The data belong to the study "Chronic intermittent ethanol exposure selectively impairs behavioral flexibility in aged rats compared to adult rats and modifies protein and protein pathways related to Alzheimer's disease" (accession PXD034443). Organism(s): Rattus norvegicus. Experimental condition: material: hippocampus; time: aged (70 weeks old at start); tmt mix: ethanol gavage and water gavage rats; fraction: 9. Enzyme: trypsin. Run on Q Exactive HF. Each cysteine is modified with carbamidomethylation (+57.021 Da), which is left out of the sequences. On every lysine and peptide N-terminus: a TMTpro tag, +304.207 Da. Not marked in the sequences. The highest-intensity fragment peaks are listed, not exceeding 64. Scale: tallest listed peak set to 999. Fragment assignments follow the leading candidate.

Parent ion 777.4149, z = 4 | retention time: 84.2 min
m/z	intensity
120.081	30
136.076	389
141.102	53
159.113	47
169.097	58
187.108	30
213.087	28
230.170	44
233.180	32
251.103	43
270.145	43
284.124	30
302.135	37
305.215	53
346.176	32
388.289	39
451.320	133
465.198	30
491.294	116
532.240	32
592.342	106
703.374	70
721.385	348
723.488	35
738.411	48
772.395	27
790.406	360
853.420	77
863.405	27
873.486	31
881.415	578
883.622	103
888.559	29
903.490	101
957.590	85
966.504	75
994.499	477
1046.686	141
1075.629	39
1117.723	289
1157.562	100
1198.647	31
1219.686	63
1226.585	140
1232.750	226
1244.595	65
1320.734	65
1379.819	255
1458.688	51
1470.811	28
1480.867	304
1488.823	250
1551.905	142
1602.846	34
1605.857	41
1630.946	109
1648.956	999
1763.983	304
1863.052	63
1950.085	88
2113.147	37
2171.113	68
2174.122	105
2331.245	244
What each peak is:
m/z 451.320: y(1)
m/z 883.622: y(2)
m/z 1046.686: y(3)
m/z 1117.723: y(4)
m/z 1232.750: y(5)
m/z 1379.819: y(6)
m/z 1480.867: y(7)
m/z 1551.905: y(8)
m/z 1648.956: y(9)
m/z 1763.983: y(10)
m/z 1863.052: y(11)
m/z 1950.085: y(12)
m/z 2113.147: y(13)
m/z 491.294: b(1)
m/z 592.342: b(2)
m/z 721.385: b(3)
m/z 881.415: b(4)
m/z 994.499: b(5)
m/z 1157.562: b(6)
m/z 1244.595: b(7)
m/z 1458.688: b(9)
m/z 1630.946: y(9)-18
m/z 873.486: y(10)-18(2+)
m/z 703.374: b(3)-18
m/z 863.405: b(4)-18
m/z 1226.585: b(7)-18
m/z 853.420: a(4)
m/z 966.504: a(5)
m/z 141.102: int PA-28
m/z 159.113: int SV-28
m/z 169.097: int PA
m/z 187.108: int SV
m/z 213.087: int DP
m/z 251.103: int YS
m/z 270.145: int PAT
m/z 284.124: int DPA
m/z 302.135: int SVD
m/z 465.198: int YSVD
m/z 532.240: int PATFD
m/z 120.081: F immonium
m/z 136.076: Y immonium
m/z 305.215: cleaved tag
Best candidate: WTECLYSVDPATFDAYKK - secure, 99%
Theoretical neutral mass: 3105.6303 Da | Error: +0.1 ppm | Intensity explained: 78% | From protein: Oxysterol-binding protein-related protein 1 (Osbpl1a, Q8K4M9) | Position in protein: 775-792 | Species: Rattus norvegicus | Precursor neutral mass: 3105.630 Da | Residues the ladder does not order: none